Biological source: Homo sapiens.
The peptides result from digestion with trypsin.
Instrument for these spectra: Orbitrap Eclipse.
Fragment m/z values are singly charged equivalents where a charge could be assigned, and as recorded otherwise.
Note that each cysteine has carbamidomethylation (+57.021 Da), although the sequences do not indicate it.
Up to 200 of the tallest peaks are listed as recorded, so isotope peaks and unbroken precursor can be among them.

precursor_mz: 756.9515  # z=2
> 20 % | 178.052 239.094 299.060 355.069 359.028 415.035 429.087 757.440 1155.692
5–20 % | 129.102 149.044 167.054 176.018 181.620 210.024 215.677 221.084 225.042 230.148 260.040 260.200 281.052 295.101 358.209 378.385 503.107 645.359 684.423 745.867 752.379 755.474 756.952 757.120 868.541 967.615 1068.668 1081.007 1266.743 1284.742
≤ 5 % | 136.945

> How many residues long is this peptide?
Length: 14 residues.

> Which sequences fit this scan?
TKQSTVLAPVIDLK
Assignment confidence: 99%
Close rivals: none close

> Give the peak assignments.
- y2, 260.200
- y6, 684.423
- y8, 868.541
- y9, 967.615
- y10, 1068.668
- y11, 1155.692
- b2, 230.148
- b3, 358.209
- b6, 645.359
- y1-18, 129.102
- y12-17, 1266.743
- prec(2+), 756.952

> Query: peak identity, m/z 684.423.
The peak at m/z 684.423 comes from y6, that is, the last 6 residues (PVIDLK), charge 1+.

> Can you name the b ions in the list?
b2, b3 and b6.